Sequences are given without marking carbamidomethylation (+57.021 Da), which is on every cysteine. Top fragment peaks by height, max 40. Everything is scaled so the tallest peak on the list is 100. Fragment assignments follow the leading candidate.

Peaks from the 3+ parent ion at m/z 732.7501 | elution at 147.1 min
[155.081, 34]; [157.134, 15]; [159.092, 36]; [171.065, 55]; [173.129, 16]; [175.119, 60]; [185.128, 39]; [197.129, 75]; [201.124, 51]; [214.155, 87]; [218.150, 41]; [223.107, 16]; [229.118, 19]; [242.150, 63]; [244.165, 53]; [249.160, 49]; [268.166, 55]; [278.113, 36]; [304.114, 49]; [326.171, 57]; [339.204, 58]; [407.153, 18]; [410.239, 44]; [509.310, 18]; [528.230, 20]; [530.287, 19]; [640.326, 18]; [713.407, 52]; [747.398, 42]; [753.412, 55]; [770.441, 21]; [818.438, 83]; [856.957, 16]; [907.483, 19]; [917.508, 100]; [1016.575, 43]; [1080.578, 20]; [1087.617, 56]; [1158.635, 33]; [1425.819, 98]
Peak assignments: {"y2": 244.165, "y7": 747.398, "y8": 818.438, "y9": 917.508, "y10": 1016.575, "y11": 1087.617, "y12": 1158.635, "y15": 1425.819, "y15++": 713.407, "b2": 242.150, "b3-NH3": 326.171, "b5-NH3": 528.230, "b6-H2O": 640.326, "b7-H2O": 753.412, "b9-H2O": 907.483, "a2": 214.155, "int. PG": 155.081, "int. IA-CO": 157.134, "int. IA": 185.128, "int. DI-CO": 201.124, "int. DI": 229.118, "int. LPG": 268.166, "int. TSD": 304.114, "int. PGIA": 339.204, "int. PGIAA": 410.239, "int. PGIAAV": 509.310}
Proposed peptide: QLTSDILPGIAAVVASSSNKPK
Reliability: 0.90
Could also be: none close
Mods: none | Chemical formula: C96H166N26O32 | Mass error: +5.6 ppm | Share of listed intensity explained: 72% | Backbone bonds with an ion: 9 of 21 | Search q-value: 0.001

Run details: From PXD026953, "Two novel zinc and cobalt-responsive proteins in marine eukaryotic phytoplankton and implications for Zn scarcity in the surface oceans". The sample: organism: Thalassiosira pseudonana; strain: CCMP1335; material: whole cells; treatment: cobalt added (no zinc); time: log phase; medium: EDTA-buffered trace metal seawater medium. The sample was digested using trypsin. Source instrument: Q Exactive.